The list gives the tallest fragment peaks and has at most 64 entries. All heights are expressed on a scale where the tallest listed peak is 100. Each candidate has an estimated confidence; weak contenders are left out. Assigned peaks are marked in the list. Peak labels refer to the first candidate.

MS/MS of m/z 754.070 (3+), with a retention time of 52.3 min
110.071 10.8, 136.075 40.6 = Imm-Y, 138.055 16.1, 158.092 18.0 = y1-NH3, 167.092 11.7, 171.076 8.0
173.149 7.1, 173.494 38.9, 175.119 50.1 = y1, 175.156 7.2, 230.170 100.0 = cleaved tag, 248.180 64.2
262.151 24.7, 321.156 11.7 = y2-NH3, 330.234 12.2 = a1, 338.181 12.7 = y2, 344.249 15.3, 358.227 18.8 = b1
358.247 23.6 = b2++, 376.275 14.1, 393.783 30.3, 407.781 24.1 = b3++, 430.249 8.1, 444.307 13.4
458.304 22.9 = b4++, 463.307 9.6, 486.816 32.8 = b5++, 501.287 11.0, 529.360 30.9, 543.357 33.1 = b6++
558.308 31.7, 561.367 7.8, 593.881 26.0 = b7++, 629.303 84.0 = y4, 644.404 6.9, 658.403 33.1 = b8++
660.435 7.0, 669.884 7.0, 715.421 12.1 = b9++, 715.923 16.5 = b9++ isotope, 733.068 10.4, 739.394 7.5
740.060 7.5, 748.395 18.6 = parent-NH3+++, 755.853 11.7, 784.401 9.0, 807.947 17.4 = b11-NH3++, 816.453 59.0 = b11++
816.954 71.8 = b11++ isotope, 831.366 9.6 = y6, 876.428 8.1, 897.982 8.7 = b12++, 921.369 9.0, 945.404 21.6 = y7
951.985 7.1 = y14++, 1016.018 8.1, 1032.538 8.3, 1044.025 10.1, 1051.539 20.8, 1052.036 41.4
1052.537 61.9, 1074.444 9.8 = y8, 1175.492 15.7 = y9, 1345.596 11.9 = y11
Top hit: [TMT6plex]-QK[TMT6plex]VTGLTENSDYQYR
Assignment confidence: 0.99
Elemental formula: C93[13C]8H160N24[15N]2O32
Intensity explained: 58%
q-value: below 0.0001
Observed mass: 2259.188 Da
Order not shown by the fragments: S10-D11

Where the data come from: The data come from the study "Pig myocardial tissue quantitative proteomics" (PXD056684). Taxon: Sus scrofa domesticus. Recorded for this sample: strain: Large White; material: myocardial tissue. The protease here was trypsin. For these measurements the instrument was Orbitrap Fusion and fragmentation was done by HCD.